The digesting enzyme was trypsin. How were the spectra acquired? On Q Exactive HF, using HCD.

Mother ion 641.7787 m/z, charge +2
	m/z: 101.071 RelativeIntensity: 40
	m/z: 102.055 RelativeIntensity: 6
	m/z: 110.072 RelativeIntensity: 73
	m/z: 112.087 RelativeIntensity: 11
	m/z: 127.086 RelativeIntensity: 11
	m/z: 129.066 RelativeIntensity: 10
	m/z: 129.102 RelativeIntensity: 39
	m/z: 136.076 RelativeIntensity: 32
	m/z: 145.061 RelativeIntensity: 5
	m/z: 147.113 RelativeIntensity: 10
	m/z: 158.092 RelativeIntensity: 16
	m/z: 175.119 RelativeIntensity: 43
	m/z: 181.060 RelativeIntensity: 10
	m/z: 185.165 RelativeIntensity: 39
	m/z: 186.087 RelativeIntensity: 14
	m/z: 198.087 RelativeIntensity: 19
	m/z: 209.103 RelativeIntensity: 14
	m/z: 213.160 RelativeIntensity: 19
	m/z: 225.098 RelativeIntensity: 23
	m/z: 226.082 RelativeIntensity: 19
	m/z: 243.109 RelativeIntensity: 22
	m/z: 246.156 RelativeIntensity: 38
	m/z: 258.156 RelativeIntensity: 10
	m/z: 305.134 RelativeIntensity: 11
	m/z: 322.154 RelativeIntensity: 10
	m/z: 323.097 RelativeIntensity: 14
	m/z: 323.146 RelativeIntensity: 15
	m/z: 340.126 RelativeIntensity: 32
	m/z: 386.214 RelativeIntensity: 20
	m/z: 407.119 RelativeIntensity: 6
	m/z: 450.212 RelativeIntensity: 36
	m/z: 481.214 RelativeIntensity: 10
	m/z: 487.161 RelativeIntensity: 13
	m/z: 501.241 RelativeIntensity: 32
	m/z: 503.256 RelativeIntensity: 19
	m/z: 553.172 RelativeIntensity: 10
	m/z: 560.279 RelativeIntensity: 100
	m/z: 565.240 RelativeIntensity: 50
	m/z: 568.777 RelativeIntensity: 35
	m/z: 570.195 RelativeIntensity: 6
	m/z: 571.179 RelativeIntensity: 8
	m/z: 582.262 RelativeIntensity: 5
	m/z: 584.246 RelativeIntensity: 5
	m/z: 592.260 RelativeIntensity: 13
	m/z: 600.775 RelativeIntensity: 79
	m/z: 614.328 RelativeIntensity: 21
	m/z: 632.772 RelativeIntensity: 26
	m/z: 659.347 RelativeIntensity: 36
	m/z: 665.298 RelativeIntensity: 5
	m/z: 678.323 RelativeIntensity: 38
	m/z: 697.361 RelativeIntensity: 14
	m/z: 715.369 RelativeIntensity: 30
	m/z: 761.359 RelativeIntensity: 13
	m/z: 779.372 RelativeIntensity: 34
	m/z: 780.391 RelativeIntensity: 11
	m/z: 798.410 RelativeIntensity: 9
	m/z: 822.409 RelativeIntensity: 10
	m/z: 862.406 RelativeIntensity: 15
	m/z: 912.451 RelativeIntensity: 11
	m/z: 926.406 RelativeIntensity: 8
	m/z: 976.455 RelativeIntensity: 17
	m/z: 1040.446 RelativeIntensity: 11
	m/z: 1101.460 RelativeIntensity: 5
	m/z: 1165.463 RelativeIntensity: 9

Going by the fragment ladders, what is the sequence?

Precursor m/z 641.7787, charge 2+, neutral mass 1281.543 Da.

y series, read from the C-terminus, starting from water plus a proton (19.018):
y1 175.119: +156.101 = R
y2 322.154: +147.035 = M(+15.99)
y3 450.212: +128.058 = Q
y4 565.240: +115.028 = D
y5 678.323: +113.083 = L/I
y6 779.372: +101.049 = T
y7 926.406: +147.034 = M(+15.99)
y8 1040.446: +114.040 = N
MH+ - last y ion: 242.10 = possibly N + Q

That gives [242.10 Da]NM(ox)TLDQM(ox)R; these steps do not settle the rest. L stands for leucine or isoleucine, which have the same mass.

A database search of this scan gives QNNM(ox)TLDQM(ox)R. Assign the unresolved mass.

242.10 Da is QN, whose residues add up to 242.102.
Calculated mass 1281.544 Da; observed 1281.543 Da.

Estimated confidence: very strong, 99%
Peaks accounted for:
y1+ 175.119
y2+ 322.154
y3+ 450.212
y4+ 565.240
y5+ 678.323
y6+ 779.372
y7+ 926.406
y8+ 1040.446
b2+ 243.109
y1-NH3+ 158.092
y2-CH4SO+ 258.156
y3-CH4SO+ 386.214
y4-CH4SO+ 501.241
y5-CH4SO+ 614.328
y6-CH4SO+ 715.369
y6-H2O+ 761.359
y7-CH4SO+ 862.406
y8-CH4SO+ 976.455
b2-H2O+ 225.098
b2-NH3+ 226.082
b3-NH3+ 340.126
b4-NH3+ 487.161
a1+ 101.071
precursor-H2O++ 632.772
immonium R-NH3 112.087